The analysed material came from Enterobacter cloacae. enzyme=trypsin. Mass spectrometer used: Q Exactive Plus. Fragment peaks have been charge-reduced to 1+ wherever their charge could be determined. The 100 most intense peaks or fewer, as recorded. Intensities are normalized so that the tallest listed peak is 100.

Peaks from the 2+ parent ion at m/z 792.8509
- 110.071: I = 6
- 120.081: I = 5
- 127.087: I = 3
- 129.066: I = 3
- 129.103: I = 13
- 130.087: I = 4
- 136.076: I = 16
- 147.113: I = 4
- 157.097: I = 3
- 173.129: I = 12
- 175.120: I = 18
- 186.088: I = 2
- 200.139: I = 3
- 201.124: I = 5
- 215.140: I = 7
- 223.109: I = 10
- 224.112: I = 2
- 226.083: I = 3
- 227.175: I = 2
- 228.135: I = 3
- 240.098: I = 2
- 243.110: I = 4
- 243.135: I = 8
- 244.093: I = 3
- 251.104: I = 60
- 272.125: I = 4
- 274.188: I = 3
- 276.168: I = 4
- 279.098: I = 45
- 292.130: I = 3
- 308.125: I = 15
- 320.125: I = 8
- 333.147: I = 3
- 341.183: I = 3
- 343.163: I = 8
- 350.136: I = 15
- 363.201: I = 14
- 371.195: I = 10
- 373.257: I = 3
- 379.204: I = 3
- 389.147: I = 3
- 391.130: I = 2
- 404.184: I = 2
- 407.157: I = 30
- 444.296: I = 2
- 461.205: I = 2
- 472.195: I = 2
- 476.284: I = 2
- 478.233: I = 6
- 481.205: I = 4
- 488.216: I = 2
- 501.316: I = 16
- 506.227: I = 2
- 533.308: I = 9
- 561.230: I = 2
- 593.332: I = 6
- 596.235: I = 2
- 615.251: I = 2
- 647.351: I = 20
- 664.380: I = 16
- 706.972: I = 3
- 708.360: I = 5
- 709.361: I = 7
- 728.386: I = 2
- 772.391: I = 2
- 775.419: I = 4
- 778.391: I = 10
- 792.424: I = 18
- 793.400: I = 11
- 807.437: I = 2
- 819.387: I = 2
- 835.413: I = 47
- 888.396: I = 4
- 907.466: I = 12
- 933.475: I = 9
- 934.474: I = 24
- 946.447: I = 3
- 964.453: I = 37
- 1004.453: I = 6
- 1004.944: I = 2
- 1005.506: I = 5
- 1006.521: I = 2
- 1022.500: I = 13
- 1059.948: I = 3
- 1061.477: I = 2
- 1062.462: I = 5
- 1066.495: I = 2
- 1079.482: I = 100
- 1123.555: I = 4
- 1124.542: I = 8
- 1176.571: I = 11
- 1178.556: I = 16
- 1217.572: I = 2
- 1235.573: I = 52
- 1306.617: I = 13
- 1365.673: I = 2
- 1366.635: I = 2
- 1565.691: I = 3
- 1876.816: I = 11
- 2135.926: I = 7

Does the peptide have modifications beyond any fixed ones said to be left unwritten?
None to report.

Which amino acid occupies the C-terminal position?
R, arginine.

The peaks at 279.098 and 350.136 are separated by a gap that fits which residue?
The gap equals 71.038 and corresponds to alanine (A), which has a residue mass of 71.037.

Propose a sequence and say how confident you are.
- DYAGVDEGMNGLSTR	0.99

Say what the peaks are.
129.066: int. AG, 129.103: int. GV-CO, 136.076: immonium Y, 157.097: int. GV, 173.129: int. LS-CO, 175.120: y1, 201.124: int. LS, 228.135: int. AGV, 251.104: a2, 272.125: int. GVD, 276.168: y2, 279.098: b2, 292.130: int. YAG, 343.163: int. AGVD, 350.136: b3, 363.201: y3, 389.147: b4-H2O, 407.157: b4, 476.284: y4, 478.233: a5, 488.216: b5-H2O, 506.227: b5, 533.308: y5, 647.351: y6, 778.391: y7, 835.413: y8, 946.447: y9-H2O, 964.453: y9, 1061.477: y10-H2O, 1062.462: y10-NH3, 1079.482: y10, 1178.556: y11, 1217.572: y12-H2O, 1235.573: y12, 1306.617: y13

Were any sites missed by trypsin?
Missed cleavages: none.

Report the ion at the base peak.
m/z 1079.482 is identified as y10, representing the last 10 residues (DEGMNGLSTR), charge 1+.

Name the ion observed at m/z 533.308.
Identity of m/z 533.308: y5 - the last 5 residues (GLSTR), charge 1+.

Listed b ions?
b2, b3, b4 and b5.